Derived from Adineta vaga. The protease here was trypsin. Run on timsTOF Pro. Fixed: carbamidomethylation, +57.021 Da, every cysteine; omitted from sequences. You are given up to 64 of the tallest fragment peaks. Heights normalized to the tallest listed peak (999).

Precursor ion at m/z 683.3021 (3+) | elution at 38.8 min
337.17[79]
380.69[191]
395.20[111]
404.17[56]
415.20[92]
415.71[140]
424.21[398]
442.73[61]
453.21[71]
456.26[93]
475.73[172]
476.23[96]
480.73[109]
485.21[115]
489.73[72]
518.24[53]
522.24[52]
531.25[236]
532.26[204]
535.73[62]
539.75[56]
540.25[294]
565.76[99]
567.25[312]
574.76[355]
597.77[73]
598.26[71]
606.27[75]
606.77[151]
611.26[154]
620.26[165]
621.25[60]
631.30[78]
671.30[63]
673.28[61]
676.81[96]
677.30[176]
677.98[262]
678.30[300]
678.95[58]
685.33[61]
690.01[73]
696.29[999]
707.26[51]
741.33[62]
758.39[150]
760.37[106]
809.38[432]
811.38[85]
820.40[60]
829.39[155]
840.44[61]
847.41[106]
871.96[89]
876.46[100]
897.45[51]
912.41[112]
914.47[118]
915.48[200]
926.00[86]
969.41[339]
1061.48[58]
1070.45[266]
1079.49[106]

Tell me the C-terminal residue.
Arginine, R.

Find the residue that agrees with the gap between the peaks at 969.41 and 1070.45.
The match is threonine (T): gap 101.04, residue mass 101.05.

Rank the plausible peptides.
SHVAHLDSMTCIENYDR, probability 99%

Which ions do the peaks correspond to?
[(453.21, "y3"), (567.25, "y4"), (696.29, "y5"), (809.38, "y6"), (969.41, "y7"), (485.21, "y7(2+)"), (1070.45, "y8"), (535.73, "y8(2+)"), (912.41, "y15(2+)"), (395.20, "b4"), (532.26, "b5"), (760.37, "b7"), (380.69, "b7(2+)"), (847.41, "b8"), (424.21, "b8(2+)"), (489.73, "b9(2+)"), (1079.49, "b10"), (540.25, "b10(2+)"), (620.26, "b11(2+)"), (676.81, "b12(2+)"), (741.33, "b13(2+)"), (829.39, "b8-H2O"), (415.20, "b8-H2O(2+)"), (480.73, "b9-H2O(2+)"), (1061.48, "b10-H2O"), (531.25, "b10-H2O(2+)"), (611.26, "b11-H2O(2+)"), (677.30, "p-H2O(3+)")]

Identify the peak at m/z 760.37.
The peak at m/z 760.37 belongs to b7, i.e. the first 7 residues (SHVAHLD), charge 1+.